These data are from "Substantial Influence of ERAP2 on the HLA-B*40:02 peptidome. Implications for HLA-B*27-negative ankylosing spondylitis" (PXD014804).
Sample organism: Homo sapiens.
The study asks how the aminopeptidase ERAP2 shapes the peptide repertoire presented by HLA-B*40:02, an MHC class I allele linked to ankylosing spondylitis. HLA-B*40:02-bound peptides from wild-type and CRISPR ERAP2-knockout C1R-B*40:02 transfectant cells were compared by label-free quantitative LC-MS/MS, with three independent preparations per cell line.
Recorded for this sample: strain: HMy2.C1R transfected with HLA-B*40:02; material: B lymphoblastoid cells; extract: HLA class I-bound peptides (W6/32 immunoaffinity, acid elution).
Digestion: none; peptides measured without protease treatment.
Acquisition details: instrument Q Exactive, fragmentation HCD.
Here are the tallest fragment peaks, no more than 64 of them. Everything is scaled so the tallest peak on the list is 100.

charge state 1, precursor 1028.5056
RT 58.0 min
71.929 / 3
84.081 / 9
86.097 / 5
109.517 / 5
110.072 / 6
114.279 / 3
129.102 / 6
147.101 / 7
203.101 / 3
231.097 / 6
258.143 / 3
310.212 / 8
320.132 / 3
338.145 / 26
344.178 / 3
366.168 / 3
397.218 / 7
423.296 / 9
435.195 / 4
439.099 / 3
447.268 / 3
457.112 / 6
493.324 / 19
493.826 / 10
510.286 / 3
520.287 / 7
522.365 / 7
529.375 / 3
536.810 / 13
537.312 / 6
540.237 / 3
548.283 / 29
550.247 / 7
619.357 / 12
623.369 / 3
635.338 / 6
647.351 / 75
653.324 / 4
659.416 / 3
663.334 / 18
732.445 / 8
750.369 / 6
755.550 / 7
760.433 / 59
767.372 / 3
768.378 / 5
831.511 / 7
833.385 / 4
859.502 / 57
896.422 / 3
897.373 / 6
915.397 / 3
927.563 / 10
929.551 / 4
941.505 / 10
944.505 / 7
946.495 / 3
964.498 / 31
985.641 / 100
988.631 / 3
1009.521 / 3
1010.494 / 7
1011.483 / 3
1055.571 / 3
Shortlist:
1. KEYEISM[Oxidation]L (prob. 0.90)
PTMs: oxidation on M7
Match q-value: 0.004
Source protein: Nuclear pore complex protein Nup205 (NUP205, Q92621)
Protein positions: 1103-1110
Species: Homo sapiens
Peak assignments:
84.081 → K-NH3 immonium
86.097 → L/I immonium
258.143 → b(2)
366.168 → y(3)
550.247 → b(4)
635.338 → a(5)
663.334 → b(5)
750.369 → b(6)
964.498 → prec-CH4SO
1010.494 → prec-H2O